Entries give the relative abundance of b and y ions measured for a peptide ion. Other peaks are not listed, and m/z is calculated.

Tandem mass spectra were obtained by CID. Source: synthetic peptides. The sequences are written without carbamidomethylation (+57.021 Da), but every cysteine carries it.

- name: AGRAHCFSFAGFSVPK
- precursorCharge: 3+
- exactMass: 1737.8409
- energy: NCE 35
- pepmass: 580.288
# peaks
172.1206 <5> [y_3(2+)]
244.1656 <203> [y_2]
247.1351 <50> [b_5(2+)]
285.1670 <17> [b_3]
289.1708 <14> [y_5(2+)]
317.6816 <14> [y_6(2+)]
327.1505 <242> [b_6(2+)]
343.2340 <50> [y_3]
353.2001 <22> [y_7(2+)]
356.2041 <30> [b_4]
400.6847 <433> [b_7(2+)]
430.2660 <91> [y_4]
444.2007 <359> [b_8(2+)]
470.2504 <27> [y_9(2+)]
493.2630 <346> [b_5]
517.7349 <399> [b_9(2+)]
543.7845 <108> [y_10(2+)]
553.2534 <999> [b_10(2+)]
623.7999 <84> [y_11(2+)]
634.3559 <508> [y_6]
653.2936 <78> [b_6]
655.2984 <200> [b_12(2+)]
692.3293 <90> [y_12(2+)]
698.8144 <335> [b_13(2+)]
705.3930 <473> [y_7]
727.8479 <52> [y_13(2+)]
748.3486 <390> [b_14(2+)]
796.8750 <91> [b_15(2+)]
800.3621 <54> [b_7]
805.8984 <64> [y_14(2+)]
834.4092 <27> [y_15(2+)]
852.4614 <246> [y_8]
887.3941 <45> [b_8]
939.4935 <325> [y_9]
1034.4625 <8> [b_9]
1086.5619 <83> [y_10]
1162.5211 <2> [b_11]
1246.5925 <12> [y_11]
1396.6215 <2> [b_13]
1495.6899 <2> [b_14]
//

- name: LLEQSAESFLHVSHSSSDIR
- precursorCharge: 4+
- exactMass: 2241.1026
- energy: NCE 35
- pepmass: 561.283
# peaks
175.1190 <37> [y_1]
202.1186 <3> [y_3(2+)]
227.1754 <421> [b_2]
245.6346 <16> [y_4(2+)]
288.2030 <999> [y_2]
289.1506 <162> [y_5(2+)]
332.6667 <27> [y_6(2+)]
356.2180 <90> [b_3]
375.5196 <21> [y_10(3+)]
401.1961 <42> [y_7(2+)]
403.2299 <10> [y_3]
413.2143 <11> [y_11(3+)]
444.7121 <20> [y_8(2+)]
462.2371 <53> [y_12(3+)]
484.2766 <103> [b_4]
490.2620 <46> [y_4]
494.2463 <63> [y_9(2+)]
534.2620 <237> [y_14(3+)]
555.9459 <1> [b_15(3+)]
571.3086 <46> [b_5]
577.2940 <72> [y_5]
584.9565 <9> [b_16(3+)]
586.9517 <198> [y_16(3+)]
619.3178 <69> [y_11(2+)]
628.3195 <30> [b_11(2+)]
629.6379 <449> [y_17(3+)]
642.3457 <32> [b_6]
652.3096 <8> [b_18(3+)]
664.3260 <89> [y_6]
672.6521 <8> [y_18(3+)]
677.8537 <32> [b_12(2+)]
690.0043 <17> [b_19(3+)]
692.8521 <232> [y_12(2+)]
721.3698 <83> [b_13(2+)]
736.3680 <343> [y_13(2+)]
771.3883 <23> [b_7]
789.8992 <35> [b_14(2+)]
800.8893 <263> [y_14(2+)]
801.3849 <263> [y_7]
833.4152 <4> [b_15(2+)]
836.4079 <68> [y_15(2+)]
858.4203 <44> [b_8]
888.4170 <24> [y_8]
920.4472 <7> [b_17(2+)]
977.9607 <6> [b_18(2+)]
987.4854 <8> [y_9]
1005.4888 <8> [b_9]
1008.4745 <6> [y_18(2+)]
1034.5027 <1> [b_19(2+)]
1118.5729 <3> [b_10]
1124.5443 <2> [y_10]
1354.7002 <1> [b_12]
1384.6968 <2> [y_12]
1441.7322 <1> [b_13]
1471.7288 <5> [y_13]
//

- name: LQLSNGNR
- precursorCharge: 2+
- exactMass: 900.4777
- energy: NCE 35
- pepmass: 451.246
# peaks
175.1190 <9> [y_1]
242.1499 <427> [b_2]
274.1328 <4> [y_5(2+)]
289.1619 <7> [y_2]
330.6748 <4> [y_6(2+)]
346.1833 <30> [y_3]
355.2340 <134> [b_3]
394.7041 <61> [y_7(2+)]
442.2660 <160> [b_4]
460.2263 <45> [y_4]
547.2583 <326> [y_5]
556.3090 <9> [b_5]
613.3304 <3> [b_6]
660.3423 <999> [y_6]
727.3734 <4> [b_7]
788.4009 <9> [y_7]
//

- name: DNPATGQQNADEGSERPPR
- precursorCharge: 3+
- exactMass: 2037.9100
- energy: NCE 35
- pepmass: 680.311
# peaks
230.0771 <85> [b_2]
263.1664 <9> [y_4(2+)]
272.1717 <1> [y_2]
327.1299 <32> [b_3]
369.2245 <15> [y_3]
371.2037 <14> [y_6(2+)]
398.1670 <97> [b_4]
399.7145 <48> [y_7(2+)]
464.2358 <103> [y_8(2+)]
499.2147 <111> [b_5]
525.3256 <9> [y_4]
556.2361 <16> [b_6]
557.2678 <31> [y_10(2+)]
614.2892 <131> [y_11(2+)]
684.2947 <2> [b_7]
741.4002 <1> [y_6]
742.3478 <136> [y_13(2+)]
770.8586 <973> [y_14(2+)]
798.4217 <6> [y_7]
812.3533 <42> [b_8]
821.3824 <784> [y_15(2+)]
835.8537 <10> [b_16(2+)]
856.9009 <295> [y_16(2+)]
884.3801 <7> [b_17(2+)]
905.4274 <999> [y_17(2+)]
926.3962 <5> [b_9]
927.4643 <18> [y_8]
932.9064 <7> [b_18(2+)]
962.4488 <2> [y_18(2+)]
997.4333 <4> [b_10]
1042.4912 <1> [y_9]
1112.4603 <9> [b_11]
1113.5283 <4> [y_10]
1241.5029 <4> [b_12]
//

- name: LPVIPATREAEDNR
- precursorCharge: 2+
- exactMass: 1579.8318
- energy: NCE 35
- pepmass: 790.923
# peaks
289.1619 <481> [y_2]
310.2125 <81> [b_3]
404.1888 <53> [y_3]
423.2966 <33> [b_4]
445.2097 <5> [y_7(2+)]
489.2926 <4> [b_9(2+)]
495.7336 <4> [y_8(2+)]
520.3494 <4> [b_5]
531.2521 <2> [y_9(2+)]
533.2314 <7> [y_4]
579.7785 <35> [y_10(2+)]
589.3324 <6> [b_11(2+)]
591.3865 <7> [b_6]
604.2686 <67> [y_5]
636.3206 <41> [y_11(2+)]
692.4341 <12> [b_7]
703.8674 <11> [b_13(2+)]
733.3111 <48> [y_6]
734.3812 <69> [y_13(2+)]
848.5353 <22> [b_8]
889.4122 <7> [y_7]
977.5778 <49> [b_9]
990.4599 <9> [y_8]
1048.6150 <10> [b_10]
1061.4971 <6> [y_9]
1158.5498 <61> [y_10]
1177.6576 <120> [b_11]
1271.6339 <6> [y_11]
1292.6844 <999> [b_12]
1370.7023 <6> [y_12]
1406.7274 <39> [b_13]
//

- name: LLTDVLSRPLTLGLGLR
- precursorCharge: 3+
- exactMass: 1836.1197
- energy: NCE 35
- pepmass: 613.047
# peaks
173.1159 <1> [y_3(2+)]
175.1190 <3> [y_1]
227.1754 <71> [b_2]
229.6579 <2> [y_4(2+)]
258.1686 <1> [y_5(2+)]
288.2030 <14> [y_2]
314.7107 <6> [y_6(2+)]
328.2231 <19> [b_3]
345.2245 <73> [y_3]
365.2345 <9> [y_7(2+)]
443.2500 <19> [b_4]
449.7715 <61> [b_8(2+)]
458.3085 <48> [y_4]
470.3029 <122> [y_9(2+)]
498.2979 <17> [b_9(2+)]
515.3300 <192> [y_5]
542.3184 <82> [b_5]
548.3535 <146> [y_10(2+)]
554.8398 <25> [b_10(2+)]
591.8695 <314> [y_11(2+)]
605.3637 <40> [b_11(2+)]
628.4141 <43> [y_6]
648.4115 <483> [y_12(2+)]
655.4025 <70> [b_6]
661.9058 <78> [b_12(2+)]
690.4165 <75> [b_13(2+)]
697.9457 <140> [y_13(2+)]
729.4617 <50> [y_7]
742.4345 <32> [b_7]
746.9585 <116> [b_14(2+)]
755.4592 <157> [y_14(2+)]
775.4692 <46> [b_15(2+)]
805.9830 <999> [y_15(2+)]
832.0113 <15> [b_16(2+)]
842.5458 <10> [y_8]
862.5251 <43> [y_16(2+)]
898.5356 <67> [b_8]
939.5986 <105> [y_9]
995.5884 <2> [b_9]
1095.6997 <2> [y_10]
1108.6725 <5> [b_10]
1182.7317 <1> [y_11]
1209.7201 <3> [b_11]
1322.8042 <1> [b_12]
1379.8257 <1> [b_13]
//

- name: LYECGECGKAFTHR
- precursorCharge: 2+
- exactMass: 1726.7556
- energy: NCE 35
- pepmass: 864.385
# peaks
277.1547 <50> [b_2]
312.1779 <93> [y_2]
406.1973 <46> [b_3]
413.2256 <296> [y_3]
488.7427 <61> [y_8(2+)]
549.2231 <7> [b_9(2+)]
553.2640 <21> [y_9(2+)]
560.2939 <461> [y_4]
566.2279 <48> [b_4]
581.7747 <61> [y_10(2+)]
623.2494 <39> [b_5]
631.3311 <824> [y_5]
658.2759 <2> [b_11(2+)]
661.7900 <999> [y_11(2+)]
708.7997 <81> [b_12(2+)]
726.3113 <669> [y_12(2+)]
752.2920 <101> [b_6]
759.4260 <156> [y_6]
777.3292 <33> [b_13(2+)]
807.8430 <387> [y_13(2+)]
816.4475 <474> [y_7]
912.3226 <53> [b_7]
969.3441 <35> [b_8]
976.4781 <705> [y_8]
1097.4391 <168> [b_9]
1105.5208 <155> [y_9]
1162.5422 <447> [y_10]
1168.4762 <226> [b_10]
1315.5446 <223> [b_11]
1322.5729 <219> [y_11]
1416.5923 <71> [b_12]
1451.6155 <138> [y_12]
1553.6511 <291> [b_13]
//

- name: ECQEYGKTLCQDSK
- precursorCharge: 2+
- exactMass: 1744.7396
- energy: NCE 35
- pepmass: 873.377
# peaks
290.0805 <32> [b_2]
349.1718 <90> [y_3]
418.1391 <53> [b_3]
426.2000 <7> [y_7(2+)]
477.2303 <110> [y_4]
547.1817 <75> [b_4]
555.2502 <12> [b_9(2+)]
600.2899 <77> [y_10(2+)]
637.2610 <399> [y_5]
699.2949 <28> [b_11(2+)]
710.2450 <110> [b_5]
728.8405 <33> [y_12(2+)]
750.3451 <260> [y_6]
756.8083 <36> [b_12(2+)]
767.2665 <69> [b_6]
800.3243 <76> [b_13(2+)]
808.8558 <497> [y_13(2+)]
851.3928 <763> [y_7]
895.3615 <65> [b_7]
979.4877 <238> [y_8]
996.4091 <53> [b_8]
1036.5092 <999> [y_9]
1109.4932 <117> [b_9]
1199.5725 <506> [y_10]
1269.5238 <81> [b_10]
1328.6151 <158> [y_11]
1397.5824 <33> [b_11]
1456.6737 <45> [y_12]
1512.6094 <552> [b_12]
1599.6414 <54> [b_13]
//

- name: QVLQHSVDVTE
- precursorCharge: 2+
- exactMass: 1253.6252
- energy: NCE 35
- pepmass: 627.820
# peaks
228.1343 <30> [b_2]
249.1081 <833> [y_2]
341.2183 <39> [b_3]
347.1876 <2> [b_6(2+)]
348.1765 <57> [y_3]
396.7218 <6> [b_7(2+)]
454.2352 <120> [b_8(2+)]
463.2035 <120> [y_4]
469.2769 <20> [b_4]
503.7694 <321> [b_9(2+)]
514.2563 <29> [y_9(2+)]
554.2933 <837> [b_10(2+)]
562.2719 <22> [y_5]
606.3358 <52> [b_5]
649.3039 <16> [y_6]
693.3679 <18> [b_6]
786.3629 <56> [y_7]
792.4363 <208> [b_7]
907.4632 <162> [b_8]
914.4214 <35> [y_8]
1006.5316 <999> [b_9]
1027.5055 <130> [y_9]
1107.5793 <61> [b_10]
1126.5739 <3> [y_10]
//